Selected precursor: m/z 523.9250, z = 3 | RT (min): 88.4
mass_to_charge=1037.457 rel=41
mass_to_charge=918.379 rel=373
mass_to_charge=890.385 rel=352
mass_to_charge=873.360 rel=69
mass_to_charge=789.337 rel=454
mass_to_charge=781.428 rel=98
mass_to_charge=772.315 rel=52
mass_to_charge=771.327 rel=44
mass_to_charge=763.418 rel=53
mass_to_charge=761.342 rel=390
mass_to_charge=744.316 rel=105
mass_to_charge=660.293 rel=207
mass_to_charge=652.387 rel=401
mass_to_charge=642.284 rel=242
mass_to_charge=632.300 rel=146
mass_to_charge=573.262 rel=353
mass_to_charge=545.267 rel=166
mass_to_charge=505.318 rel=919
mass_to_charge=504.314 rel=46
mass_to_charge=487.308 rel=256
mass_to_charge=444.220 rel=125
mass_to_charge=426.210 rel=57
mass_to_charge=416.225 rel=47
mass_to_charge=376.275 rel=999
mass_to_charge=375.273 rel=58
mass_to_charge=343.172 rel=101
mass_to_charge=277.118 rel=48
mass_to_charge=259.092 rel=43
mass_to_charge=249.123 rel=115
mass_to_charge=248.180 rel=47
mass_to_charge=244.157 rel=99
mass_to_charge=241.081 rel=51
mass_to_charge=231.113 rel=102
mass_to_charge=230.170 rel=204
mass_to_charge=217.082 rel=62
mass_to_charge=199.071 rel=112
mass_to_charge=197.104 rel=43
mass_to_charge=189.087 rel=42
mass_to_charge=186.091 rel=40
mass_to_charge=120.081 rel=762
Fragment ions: 376.275: y1, 505.318: y2, 652.387: y3, 781.428: y4, 343.172: b3, 444.220: b4, 573.262: b5, 660.293: b6, 789.337: b7, 918.379: b8, 487.308: y2-H2O, 244.157: y2-H2O++, 763.418: y4-H2O, 197.104: b2-NH3, 426.210: b4-H2O, 642.284: b6-H2O, 771.327: b7-H2O, 772.315: b7-NH3, 416.225: a4, 545.267: a5, 632.300: a6, 761.342: a7, 890.385: a8, 189.087: ES-CO internal, 199.071: ES-H2O internal, 217.082: ES internal, 241.081: EE-H2O internal, 249.123: EF-CO internal, 259.092: EE internal, 277.118: EF internal, 120.081: immonium F, 230.170: intact tag
Leading candidate: RGETESEEFEK[TMT6plex] [almost certain, 99%]
Mods: a TMT 6/10/11-plex tag on K11; Precursor error: +0.7 ppm; Cleavages seen: 8 of 10; From protein: Caldesmon (CALD1, Q05682); Location: 543-553; Residues the ladder does not order: R1-E3

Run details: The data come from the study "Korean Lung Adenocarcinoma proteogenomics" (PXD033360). The sample was sourced from Homo sapiens. The sample: material: lung tissue; clinical group: never-smoker lung adenocarcinoma without EGFR or ALK alteration; extract: tryptic peptides, high-pH reversed-phase fraction, global proteome; fraction: 15. Digestion was done with trypsin. Acquisition: HCD on Q Exactive.